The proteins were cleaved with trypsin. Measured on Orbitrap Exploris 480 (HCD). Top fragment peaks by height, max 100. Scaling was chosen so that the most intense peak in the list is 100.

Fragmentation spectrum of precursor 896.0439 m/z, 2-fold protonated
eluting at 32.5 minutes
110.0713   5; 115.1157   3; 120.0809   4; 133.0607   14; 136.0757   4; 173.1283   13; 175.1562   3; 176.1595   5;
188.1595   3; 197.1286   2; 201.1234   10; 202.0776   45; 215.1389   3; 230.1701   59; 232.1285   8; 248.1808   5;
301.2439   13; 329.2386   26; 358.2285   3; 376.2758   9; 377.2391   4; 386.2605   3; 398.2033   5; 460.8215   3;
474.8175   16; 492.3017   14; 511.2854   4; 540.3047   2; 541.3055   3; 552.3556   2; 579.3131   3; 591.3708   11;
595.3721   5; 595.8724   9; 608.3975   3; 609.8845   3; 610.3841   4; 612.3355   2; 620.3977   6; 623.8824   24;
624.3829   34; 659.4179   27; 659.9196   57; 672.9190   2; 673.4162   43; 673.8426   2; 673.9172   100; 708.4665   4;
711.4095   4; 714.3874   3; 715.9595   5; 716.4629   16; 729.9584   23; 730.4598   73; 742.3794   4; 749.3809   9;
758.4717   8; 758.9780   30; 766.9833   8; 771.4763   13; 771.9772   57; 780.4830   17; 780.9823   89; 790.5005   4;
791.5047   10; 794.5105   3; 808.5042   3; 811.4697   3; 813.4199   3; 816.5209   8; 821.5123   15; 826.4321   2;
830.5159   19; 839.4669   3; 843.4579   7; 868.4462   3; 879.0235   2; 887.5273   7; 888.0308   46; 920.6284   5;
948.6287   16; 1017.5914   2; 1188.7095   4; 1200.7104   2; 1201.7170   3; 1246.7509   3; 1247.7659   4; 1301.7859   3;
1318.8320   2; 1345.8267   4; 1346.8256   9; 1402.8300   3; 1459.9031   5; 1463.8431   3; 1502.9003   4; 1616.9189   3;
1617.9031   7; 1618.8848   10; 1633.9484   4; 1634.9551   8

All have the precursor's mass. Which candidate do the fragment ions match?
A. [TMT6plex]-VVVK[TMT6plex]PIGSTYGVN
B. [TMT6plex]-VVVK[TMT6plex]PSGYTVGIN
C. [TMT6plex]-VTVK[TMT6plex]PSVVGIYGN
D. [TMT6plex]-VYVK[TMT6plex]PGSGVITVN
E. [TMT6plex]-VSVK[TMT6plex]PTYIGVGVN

D, which is [TMT6plex]-VYVK[TMT6plex]PGSGVITVN. Series b and y, matched ions: 4 for A, 2 for B, 2 for C, 15 for D and 6 for E.

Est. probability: 0.99
Explained peaks: 133.0607 = y1 | 136.0757 = Imm-Y | 230.1701 = intact tag | 232.1285 = y2 | 301.2439 = a1 | 329.2386 = b1 | 398.2033 = int PGSGV | 492.3017 = b2 | 511.2854 = int PGSGVI | 591.3708 = b3 | 595.3721 = b7^2 | 620.3977 = int YVK[TMT6plex] | 623.8824 = b8^2 | 624.3829 = b8^2 M+1 | 673.4162 = b9^2 | 729.9584 = b10^2 | 771.4763 = b11-H2O^2 | 780.4830 = b11^2 | 826.4321 = y9-NH3 | 843.4579 = y9 | 887.5273 = prec-NH3^2 | 920.6284 = a4 | 948.6287 = b4 | 1200.7104 = y10 | 1201.7170 = y10 M+1 | 1246.7509 = b8 | 1345.8267 = b9